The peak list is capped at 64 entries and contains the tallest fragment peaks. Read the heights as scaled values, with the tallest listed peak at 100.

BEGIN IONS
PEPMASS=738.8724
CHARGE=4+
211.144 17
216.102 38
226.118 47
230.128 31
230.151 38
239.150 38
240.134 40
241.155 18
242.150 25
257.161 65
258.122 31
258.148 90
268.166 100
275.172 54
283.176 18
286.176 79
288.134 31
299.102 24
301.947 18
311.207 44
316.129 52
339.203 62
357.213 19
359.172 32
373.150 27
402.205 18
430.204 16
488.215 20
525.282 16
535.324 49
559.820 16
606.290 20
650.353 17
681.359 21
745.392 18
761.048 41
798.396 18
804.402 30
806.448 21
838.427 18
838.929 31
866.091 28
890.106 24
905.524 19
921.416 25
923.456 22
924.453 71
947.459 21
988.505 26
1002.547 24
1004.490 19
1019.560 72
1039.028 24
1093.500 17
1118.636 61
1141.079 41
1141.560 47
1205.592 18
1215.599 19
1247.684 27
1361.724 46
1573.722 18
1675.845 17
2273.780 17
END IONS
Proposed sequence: LATAWEGFTKGDWQNEVNVRDFIQK, probability 99%
Modifications: none
Elemental formula: C134H198N36O40
Precursor mass error: +1.3 ppm
Explained intensity: 72%
Residues whose order the peaks leave open: L1-A2, G7-F8, G11-D12, F22-I23, Q24-K25
Assigned peaks:
230.13,int(AW-CO)
230.15,int(TK)
242.15,int(IQ)
257.16,y(2)-H2O
258.12,int(AW)
258.15,y(2)-NH3
268.17,y(4)^2
275.17,y(2)
286.18,b(3)
288.13,int(WE-CO)
316.13,int(WE)
339.20,b(4)-H2O
357.21,b(4)
359.17,int(TAW)
373.15,int(WEG)
488.22,int(TAWE)
525.28,b(5)-H2O
535.32,y(4)
559.82,y(9)^2
650.35,y(5)
681.36,y(11)^2
745.39,y(12)^2
761.05,y(19)^3
806.45,y(6)
838.43,y(13)^2
838.93,y(13)^2 iso1
866.09,y(21)^3
905.52,y(7)
923.46,y(23)^3
924.45,y(15)^2
988.51,y(16)^2
1002.55,y(8)-NH3
1019.56,y(8)
1039.03,y(17)^2
1118.64,y(9)
1141.08,y(19)^2
1205.59,y(20)^2
1247.68,y(10)
1361.72,y(11)
1573.72,b(14)-H2O
1675.85,y(13)

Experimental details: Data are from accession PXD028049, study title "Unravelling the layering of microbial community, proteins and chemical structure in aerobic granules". Conditions of this sample: organism: microbial community (aerobic granular sludge); extract: cation exchange resin layer extraction, protein. Proteolysis: trypsin. Spectra from Q Exactive HF.